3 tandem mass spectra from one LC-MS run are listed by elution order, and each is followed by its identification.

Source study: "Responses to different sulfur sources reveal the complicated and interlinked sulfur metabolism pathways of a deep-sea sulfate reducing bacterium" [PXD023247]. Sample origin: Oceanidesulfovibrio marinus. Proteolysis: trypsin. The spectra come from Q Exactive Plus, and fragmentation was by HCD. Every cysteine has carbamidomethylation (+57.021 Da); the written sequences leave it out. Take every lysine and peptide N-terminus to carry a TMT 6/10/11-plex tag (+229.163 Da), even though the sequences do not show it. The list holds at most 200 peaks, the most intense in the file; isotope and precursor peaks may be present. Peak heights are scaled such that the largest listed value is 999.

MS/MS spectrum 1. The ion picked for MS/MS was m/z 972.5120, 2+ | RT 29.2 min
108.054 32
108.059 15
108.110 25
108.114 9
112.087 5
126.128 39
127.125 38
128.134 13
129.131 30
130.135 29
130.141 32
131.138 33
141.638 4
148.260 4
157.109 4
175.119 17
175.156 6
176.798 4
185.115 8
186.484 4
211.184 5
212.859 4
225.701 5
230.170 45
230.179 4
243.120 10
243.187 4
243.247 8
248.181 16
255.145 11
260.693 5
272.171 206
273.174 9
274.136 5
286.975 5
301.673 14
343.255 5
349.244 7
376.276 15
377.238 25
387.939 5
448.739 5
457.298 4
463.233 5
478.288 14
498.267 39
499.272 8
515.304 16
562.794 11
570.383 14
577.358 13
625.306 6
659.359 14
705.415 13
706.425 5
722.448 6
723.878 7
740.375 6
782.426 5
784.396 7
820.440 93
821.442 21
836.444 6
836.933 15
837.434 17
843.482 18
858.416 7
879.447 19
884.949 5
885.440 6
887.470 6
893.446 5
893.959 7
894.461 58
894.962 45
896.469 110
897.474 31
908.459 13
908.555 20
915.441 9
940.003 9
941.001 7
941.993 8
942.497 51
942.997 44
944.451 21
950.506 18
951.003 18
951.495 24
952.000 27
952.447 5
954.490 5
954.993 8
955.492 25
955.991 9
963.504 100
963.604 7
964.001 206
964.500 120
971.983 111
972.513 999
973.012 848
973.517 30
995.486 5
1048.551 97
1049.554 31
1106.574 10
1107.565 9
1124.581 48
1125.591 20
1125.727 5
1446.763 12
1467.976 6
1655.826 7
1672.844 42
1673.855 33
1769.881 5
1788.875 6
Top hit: FTVQDLDNQRPEPR (prob. 99%)
Bond coverage: 10 of 13; Measured neutral mass: 1943.009 Da
Marked peaks: precursor++ (972.513), precursor++ 13C (973.012), precursor-NH3++ (964.001), y2 (272.171), precursor-NH3++ 13C (964.500), y7 (896.469), precursor-H2O++ (963.504), b7 (1048.551), b5 (820.440), y9 (1124.581), tag ion (230.170), b12 (1672.844), reporter (126.128), y4 (498.267), reporter (127.125), reporter (131.138), b12 13C (1673.855), reporter (130.141), y7 13C (897.474), b7 13C (1049.554), reporter (129.131), precursor++ 13C2 (973.517), reporter (130.135), b1 (377.238), b5 13C (821.442), y9 13C (1125.591), y7-NH3 (879.447), y1 (175.119), b12++ 13C (837.434), b12++ (836.933), b2 (478.288), reporter (128.134), b3 (577.358), b4 (705.415), b10 (1446.763), y2-NH3 (255.145), y9++ (562.794), y9-H2O (1106.574), y2 13C (273.174), y4 13C (499.272), b10++ (723.878), y13++ (784.396), a1 (349.244), b12-NH3 (1655.826), y7++ (448.739), R-NH3 immonium (112.087), y6 (782.426), b4 13C (706.425), y1-H2O (157.109)

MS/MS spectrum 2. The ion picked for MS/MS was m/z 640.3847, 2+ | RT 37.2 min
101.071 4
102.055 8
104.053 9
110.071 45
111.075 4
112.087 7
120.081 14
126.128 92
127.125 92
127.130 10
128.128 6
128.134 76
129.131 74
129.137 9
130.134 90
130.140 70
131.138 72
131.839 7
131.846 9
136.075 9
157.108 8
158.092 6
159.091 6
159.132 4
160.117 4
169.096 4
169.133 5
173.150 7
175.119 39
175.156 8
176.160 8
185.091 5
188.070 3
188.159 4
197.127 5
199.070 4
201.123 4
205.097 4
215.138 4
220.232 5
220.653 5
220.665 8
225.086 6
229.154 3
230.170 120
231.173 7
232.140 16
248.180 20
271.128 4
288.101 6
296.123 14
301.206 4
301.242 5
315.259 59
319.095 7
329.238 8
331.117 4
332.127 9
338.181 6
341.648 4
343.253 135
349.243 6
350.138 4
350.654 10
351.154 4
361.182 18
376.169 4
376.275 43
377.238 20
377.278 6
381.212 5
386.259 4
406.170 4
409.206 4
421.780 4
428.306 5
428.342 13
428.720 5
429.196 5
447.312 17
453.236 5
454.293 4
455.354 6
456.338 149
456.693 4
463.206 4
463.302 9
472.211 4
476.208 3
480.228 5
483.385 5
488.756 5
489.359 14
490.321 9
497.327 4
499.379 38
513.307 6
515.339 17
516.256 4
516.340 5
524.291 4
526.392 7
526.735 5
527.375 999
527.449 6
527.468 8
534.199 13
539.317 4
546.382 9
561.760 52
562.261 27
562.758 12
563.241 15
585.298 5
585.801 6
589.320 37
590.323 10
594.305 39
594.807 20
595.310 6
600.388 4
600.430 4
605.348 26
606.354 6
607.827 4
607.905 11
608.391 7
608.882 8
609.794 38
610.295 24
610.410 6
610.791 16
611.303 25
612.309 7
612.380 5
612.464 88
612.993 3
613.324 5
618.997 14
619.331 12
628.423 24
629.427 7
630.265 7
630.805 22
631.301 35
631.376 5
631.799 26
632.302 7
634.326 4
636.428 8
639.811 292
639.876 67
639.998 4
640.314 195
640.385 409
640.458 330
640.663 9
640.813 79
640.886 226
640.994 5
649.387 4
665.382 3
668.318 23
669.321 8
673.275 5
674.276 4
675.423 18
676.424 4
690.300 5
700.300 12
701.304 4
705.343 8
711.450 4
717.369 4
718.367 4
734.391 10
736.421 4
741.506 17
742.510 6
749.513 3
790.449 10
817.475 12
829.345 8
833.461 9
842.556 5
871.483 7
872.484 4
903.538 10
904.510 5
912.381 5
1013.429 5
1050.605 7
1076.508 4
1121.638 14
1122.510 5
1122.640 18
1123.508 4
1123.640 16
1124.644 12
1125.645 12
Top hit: FIDEVAK (prob. 90%)
Bond coverage: 6 of 6; Measured neutral mass: 1278.755 Da
Marked peaks: precursor++ (640.385), tag ion (230.170), reporter (126.128), reporter (127.125), reporter (130.134), reporter (128.134), reporter (129.131), reporter (131.138), reporter (130.140), y1 (376.275), b3 (605.348), b1 (377.238), y4 (675.423), y2 (447.312), F immonium (120.081), b4 (734.391), y6 (903.538), y5 (790.449), reporter (127.130), b2 (490.321), b5 (833.461), y3 (546.382), reporter (129.137), E immonium (102.055), tag ion 13C (231.173), y1 13C (377.278), b3 13C (606.354), reporter (128.128), a1 (349.243), precursor-H2O++ (631.376), y4 13C (676.424)

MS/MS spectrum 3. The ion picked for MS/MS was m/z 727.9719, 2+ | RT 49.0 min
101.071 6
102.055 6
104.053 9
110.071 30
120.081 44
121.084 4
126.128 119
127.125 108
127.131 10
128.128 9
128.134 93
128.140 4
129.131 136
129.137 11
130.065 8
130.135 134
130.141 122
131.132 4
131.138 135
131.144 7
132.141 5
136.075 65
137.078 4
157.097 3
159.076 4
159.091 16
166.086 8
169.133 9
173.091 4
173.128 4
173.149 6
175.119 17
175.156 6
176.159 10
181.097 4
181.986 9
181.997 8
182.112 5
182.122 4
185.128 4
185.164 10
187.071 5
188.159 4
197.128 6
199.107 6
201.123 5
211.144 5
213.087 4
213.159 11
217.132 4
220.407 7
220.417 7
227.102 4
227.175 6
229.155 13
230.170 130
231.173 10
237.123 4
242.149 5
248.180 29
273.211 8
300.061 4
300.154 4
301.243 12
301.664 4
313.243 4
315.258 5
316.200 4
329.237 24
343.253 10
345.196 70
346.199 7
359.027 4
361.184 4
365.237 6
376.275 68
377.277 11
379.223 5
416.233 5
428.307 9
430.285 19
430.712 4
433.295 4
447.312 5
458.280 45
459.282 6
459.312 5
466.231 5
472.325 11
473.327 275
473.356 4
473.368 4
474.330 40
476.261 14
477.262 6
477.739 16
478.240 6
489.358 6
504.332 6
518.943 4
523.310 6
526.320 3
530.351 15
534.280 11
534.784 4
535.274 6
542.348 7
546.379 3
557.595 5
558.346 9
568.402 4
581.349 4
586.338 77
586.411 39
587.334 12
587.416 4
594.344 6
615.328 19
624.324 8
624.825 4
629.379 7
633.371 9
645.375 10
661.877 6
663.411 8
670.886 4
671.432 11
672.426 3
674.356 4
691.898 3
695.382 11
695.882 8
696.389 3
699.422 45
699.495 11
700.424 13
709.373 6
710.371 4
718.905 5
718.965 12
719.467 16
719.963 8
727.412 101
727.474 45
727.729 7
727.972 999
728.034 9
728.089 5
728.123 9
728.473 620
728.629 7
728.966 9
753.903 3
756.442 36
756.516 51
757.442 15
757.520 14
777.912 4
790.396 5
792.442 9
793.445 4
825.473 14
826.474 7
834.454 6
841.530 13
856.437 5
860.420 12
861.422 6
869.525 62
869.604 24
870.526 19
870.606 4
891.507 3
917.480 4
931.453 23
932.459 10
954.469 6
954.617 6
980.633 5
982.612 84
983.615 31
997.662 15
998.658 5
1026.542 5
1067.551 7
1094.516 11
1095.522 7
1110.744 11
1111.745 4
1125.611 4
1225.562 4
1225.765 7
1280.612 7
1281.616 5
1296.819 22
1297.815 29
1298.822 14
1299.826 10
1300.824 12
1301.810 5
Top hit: DIQLGLLPK (prob. 99%)
Bond coverage: 8 of 8; Measured neutral mass: 1453.929 Da
Marked peaks: precursor++ (727.972), y2 (473.327), reporter (129.131), reporter (131.138), reporter (130.135), tag ion (230.170), reporter (130.141), reporter (126.128), reporter (127.125), reporter (128.134), b7 (982.612), b3 (586.338), b1 (345.196), y1 (376.275), b6 (869.525), y5 (756.516), b4 (699.422), b2 (458.280), y2 13C (474.330), y3 (586.411), b5 (756.442), b7 13C (983.615), y6 (869.604), b6 13C (870.526), a2 (430.285), precursor-H2O++ 13C (719.467), b5 13C (757.442), y7 (997.662), y5 13C (757.520), a6 (841.530), b4 13C (700.424), precursor-H2O++ (718.965), reporter (129.137), y8 (1110.744), y4 (699.495), a4 (671.432), y1 13C (377.277), reporter (127.131), tag ion 13C (231.173), a3 (558.346), reporter (128.128), precursor-H2O++ 13C2 (719.963), b1 13C (346.199), reporter (131.144), Q immonium (101.071), internal-LL (227.175), a7 (954.617), b2 13C (459.282), y7 13C (998.658), y7-NH3 (980.633), reporter 13C (132.141), internal-IQ (242.149), internal-LP (211.144), y8 13C (1111.745), reporter (128.140), y3 13C (587.416), y3-H2O (568.402), reporter (131.132), y6 13C (870.606)